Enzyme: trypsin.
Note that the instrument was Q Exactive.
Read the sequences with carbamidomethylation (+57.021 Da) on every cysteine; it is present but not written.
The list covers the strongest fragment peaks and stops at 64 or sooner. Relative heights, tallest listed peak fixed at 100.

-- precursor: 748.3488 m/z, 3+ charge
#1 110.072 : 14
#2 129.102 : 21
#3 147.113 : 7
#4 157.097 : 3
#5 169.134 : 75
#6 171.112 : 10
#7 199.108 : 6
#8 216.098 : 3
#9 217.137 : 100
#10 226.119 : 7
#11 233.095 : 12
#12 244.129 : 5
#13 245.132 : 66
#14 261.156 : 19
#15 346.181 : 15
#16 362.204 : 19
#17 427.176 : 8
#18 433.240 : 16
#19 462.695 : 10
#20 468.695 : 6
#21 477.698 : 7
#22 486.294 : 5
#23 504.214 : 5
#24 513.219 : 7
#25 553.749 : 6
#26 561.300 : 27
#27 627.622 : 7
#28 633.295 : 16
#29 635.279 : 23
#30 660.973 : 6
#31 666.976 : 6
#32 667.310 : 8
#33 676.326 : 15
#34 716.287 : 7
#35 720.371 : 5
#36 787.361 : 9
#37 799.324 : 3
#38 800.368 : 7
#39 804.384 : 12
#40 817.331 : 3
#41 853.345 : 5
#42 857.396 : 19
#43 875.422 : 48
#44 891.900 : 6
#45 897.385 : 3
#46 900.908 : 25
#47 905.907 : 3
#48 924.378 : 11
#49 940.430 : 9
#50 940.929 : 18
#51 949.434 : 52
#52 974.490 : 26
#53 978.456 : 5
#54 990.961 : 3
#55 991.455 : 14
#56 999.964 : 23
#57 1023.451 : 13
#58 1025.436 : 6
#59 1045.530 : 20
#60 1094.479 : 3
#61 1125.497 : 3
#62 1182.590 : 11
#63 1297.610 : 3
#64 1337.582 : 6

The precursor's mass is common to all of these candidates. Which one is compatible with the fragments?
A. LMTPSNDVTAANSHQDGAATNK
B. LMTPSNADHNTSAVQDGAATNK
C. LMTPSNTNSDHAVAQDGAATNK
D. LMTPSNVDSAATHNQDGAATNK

The answer is C.

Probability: 99%
Assignments: imm. H 110.072; y(1)-H2O 129.102; y(1) 147.113; int. AV 171.112; int. TP 199.108; int. NT 216.098; a(2) 217.137; int. MT 233.095; y(2)-NH3 244.129; b(2) 245.132; y(2) 261.156; b(3) 346.181; y(3) 362.204; y(4) 433.240; y(6) 561.300; y(19)^3 633.295; b(12)^2 635.279; y(20)^3 666.976; y(20)^3+i 667.310; y(7) 676.326; y(8)-NH3 787.361; y(16)^2 800.368; y(8) 804.384; y(17)^2 857.396; y(9) 875.422; y(18)-H2O^2 891.900; b(18)-NH3^2 897.385; y(18)^2 900.908; b(18)^2 905.907; y(19)-H2O^2 940.430; y(19)-NH3^2 940.929; y(19)^2 949.434; y(10) 974.490; y(20)-H2O^2 990.961; y(20)-NH3^2 991.455; y(20)^2 999.964; y(11) 1045.530; y(12) 1182.590; y(13) 1297.610